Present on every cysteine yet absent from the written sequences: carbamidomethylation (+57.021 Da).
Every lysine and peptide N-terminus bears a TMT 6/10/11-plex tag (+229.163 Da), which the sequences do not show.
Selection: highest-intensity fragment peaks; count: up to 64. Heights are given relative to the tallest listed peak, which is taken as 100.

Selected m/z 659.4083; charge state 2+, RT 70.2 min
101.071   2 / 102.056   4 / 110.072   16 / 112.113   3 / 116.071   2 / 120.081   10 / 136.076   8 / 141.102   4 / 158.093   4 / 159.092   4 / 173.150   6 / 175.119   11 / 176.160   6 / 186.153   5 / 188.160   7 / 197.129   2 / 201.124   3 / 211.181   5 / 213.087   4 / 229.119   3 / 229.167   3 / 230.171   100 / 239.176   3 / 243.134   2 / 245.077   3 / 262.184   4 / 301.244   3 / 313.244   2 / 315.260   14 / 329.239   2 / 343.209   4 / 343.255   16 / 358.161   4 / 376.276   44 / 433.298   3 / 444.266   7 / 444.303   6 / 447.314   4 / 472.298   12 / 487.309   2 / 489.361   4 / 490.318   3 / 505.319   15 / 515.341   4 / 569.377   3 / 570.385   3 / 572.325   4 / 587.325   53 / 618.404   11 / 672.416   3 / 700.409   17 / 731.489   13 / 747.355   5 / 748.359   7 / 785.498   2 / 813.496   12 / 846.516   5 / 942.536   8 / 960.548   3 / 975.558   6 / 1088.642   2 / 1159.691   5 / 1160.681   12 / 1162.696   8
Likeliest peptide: LEDLLEK
Confidence in the match: 70%
Alternative assignments: LEDIIEK (20%)
Mass alone cannot separate the I and L versions.
Neutral mass: 1316.802 Da
Annotated peaks for the first candidate: imm. E = 102.06, int(DL-CO) = 201.12, int(DL) = 229.12, intact tag = 230.17, int(LE) = 243.13, int(ED) = 245.08, a(1) = 315.26, b(1) = 343.26, int(EDL) = 358.16, y(1) = 376.28, a(2) = 444.30, b(2) = 472.30, y(2)-H2O = 487.31, y(2) = 505.32, b(3) = 587.33, y(3) = 618.40, a(4) = 672.42, b(4) = 700.41, y(4) = 731.49, a(5) = 785.50, b(5) = 813.50, y(5) = 846.52, b(6) = 942.54, y(6) = 975.56

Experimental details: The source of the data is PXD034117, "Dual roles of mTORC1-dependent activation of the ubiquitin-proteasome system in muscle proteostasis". organism=Mus musculus. Peptides were produced with trypsin as the protease. Instrument of acquisition: Q Exactive HF.